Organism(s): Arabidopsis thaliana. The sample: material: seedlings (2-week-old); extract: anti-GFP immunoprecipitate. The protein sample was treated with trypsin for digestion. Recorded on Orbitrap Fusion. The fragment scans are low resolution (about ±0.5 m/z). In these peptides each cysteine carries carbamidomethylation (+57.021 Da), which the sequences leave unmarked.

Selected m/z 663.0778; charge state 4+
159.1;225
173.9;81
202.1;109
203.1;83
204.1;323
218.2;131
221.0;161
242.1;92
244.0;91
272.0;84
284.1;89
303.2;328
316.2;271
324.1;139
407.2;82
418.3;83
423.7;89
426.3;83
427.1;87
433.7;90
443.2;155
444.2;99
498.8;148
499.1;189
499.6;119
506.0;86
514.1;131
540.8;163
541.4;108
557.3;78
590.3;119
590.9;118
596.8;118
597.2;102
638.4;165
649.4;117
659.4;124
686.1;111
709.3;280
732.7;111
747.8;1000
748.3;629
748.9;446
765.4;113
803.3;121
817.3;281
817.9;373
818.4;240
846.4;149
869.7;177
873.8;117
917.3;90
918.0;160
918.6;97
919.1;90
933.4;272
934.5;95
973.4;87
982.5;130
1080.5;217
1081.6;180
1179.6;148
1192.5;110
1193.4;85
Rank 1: VKHWITFNEPW[Dioxidation]VFSHAGYDVGK
Match probability: 85%
Calculated monoisotopic mass: 2648.2812 Da
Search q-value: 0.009
What each peak is: 747.8 y(13)(2+), 303.2 y(3), 204.1 y(2), 709.3 y(7), 933.4 y(9), 159.1 imm W, 1080.5 y(10), 1081.6 y(10) iso1, 638.4 y(6), 540.8 y(10)(2+), 846.4 y(8), 1179.6 y(11), 590.3 y(11)(2+), 765.4 b(6), 934.5 y(9) iso1, 423.7 y(8)(2+), 418.3 y(4)